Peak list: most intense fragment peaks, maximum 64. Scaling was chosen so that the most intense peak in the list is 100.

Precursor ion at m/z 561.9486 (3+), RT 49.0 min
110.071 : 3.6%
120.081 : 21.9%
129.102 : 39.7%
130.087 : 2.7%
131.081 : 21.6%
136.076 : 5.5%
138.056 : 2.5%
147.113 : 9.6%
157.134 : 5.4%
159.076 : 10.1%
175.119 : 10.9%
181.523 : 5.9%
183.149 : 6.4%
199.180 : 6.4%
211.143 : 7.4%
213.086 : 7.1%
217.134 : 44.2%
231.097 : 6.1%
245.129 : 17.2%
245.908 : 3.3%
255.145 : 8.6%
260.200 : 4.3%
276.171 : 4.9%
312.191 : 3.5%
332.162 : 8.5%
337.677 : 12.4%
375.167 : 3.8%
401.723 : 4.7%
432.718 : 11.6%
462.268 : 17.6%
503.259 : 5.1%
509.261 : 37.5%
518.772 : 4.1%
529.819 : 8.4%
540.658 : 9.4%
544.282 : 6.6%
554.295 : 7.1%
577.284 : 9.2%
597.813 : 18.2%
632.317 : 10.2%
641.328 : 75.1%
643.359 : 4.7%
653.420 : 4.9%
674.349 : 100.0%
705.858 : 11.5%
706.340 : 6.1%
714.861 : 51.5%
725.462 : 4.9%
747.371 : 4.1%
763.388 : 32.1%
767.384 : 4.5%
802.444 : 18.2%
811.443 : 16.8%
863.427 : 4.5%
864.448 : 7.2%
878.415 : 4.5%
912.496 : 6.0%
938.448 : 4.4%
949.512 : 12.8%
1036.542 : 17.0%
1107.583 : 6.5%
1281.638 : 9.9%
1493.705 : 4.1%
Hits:
1. SAPFSSASFKPDTVSR 0.99
Mods: none | Calculated monoisotopic mass: 1682.8264 Da | Error: -1.4 ppm | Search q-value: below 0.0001 | Measured neutral mass: 1682.824 Da
Ions assigned: 175.119 = y1; 462.268 = y4; 674.349 = y6; 337.677 = y6^2; 802.444 = y7; 401.723 = y7^2; 949.512 = y8; 1036.542 = y9; 518.772 = y9^2; 1107.583 = y10; 554.295 = y10^2; 597.813 = y11^2; 1281.638 = y12; 641.328 = y12^2; 714.861 = y13^2; 763.388 = y14^2; 509.261 = y14^3; 159.076 = b2; 245.129 = y2-NH3; 632.317 = y12-H2O^2; 705.858 = y13-H2O^2; 706.340 = y13-NH3^2; 131.081 = a2; 213.086 = int PD; 276.171 = int FK; 332.162 = int PFS; 120.081 = immonium F

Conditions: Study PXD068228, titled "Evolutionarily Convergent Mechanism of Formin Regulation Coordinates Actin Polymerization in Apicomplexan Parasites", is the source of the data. Sampled organism(s): Toxoplasma gondii ME49. Sample conditions: strain: ME49; extract: in-gel tryptic digest. Digestion enzyme: trypsin. For these measurements the instrument was Orbitrap Eclipse.